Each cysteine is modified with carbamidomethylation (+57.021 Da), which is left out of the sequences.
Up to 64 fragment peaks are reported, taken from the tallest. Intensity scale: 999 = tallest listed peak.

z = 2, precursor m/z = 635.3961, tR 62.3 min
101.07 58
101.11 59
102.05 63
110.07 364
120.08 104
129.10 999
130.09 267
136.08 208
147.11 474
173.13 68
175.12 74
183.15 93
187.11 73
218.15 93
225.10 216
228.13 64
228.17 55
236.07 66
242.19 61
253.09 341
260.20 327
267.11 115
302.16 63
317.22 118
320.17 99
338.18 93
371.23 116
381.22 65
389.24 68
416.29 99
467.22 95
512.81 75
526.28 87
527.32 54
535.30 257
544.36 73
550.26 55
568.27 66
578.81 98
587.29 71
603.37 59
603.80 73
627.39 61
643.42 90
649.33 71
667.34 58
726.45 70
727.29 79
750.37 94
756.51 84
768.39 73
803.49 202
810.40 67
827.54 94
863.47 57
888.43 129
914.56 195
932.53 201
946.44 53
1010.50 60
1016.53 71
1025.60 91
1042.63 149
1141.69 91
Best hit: KVQSALVQVGLK
Conf.: firm
Modified residues: none
Formula: C57H104N16O16
Precursor error: -3.1 ppm
Bond coverage: 11 of 11
Protein match: NodB homology domain-containing protein (DPMN_078222, A0A9D3YNE7)
Position in protein: 129-140
Precursor neutral mass: 1268.778 Da
Order taken from the database: none
Marked peaks:
101.07 → immonium Q
101.11 → a1
129.10 → y1-H2O
130.09 → y1-NH3
147.11 → y1
228.17 → b2
242.19 → y2-H2O
260.20 → y2
317.22 → y3
371.23 → int SALV
416.29 → y4
512.81 → y10-H2O++
527.32 → y5-NH3
627.39 → b6
643.42 → y6
726.45 → b7
756.51 → y7
827.54 → y8
914.56 → y9
1025.60 → y10-NH3
1042.63 → y10
1141.69 → y11
Probable co-eluting peptide: LSHETVTIELK [z=2] - y3 389.24, b4 467.22, b5 568.27, y5 603.37, b6 667.34, b7 768.39, y7 803.49, y8 932.53

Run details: Sample organism: Dreissena rostriformis bugensis. Conditions of this sample: material: digestive gland. enzyme=trypsin. The spectra were recorded on Q Exactive HF-X.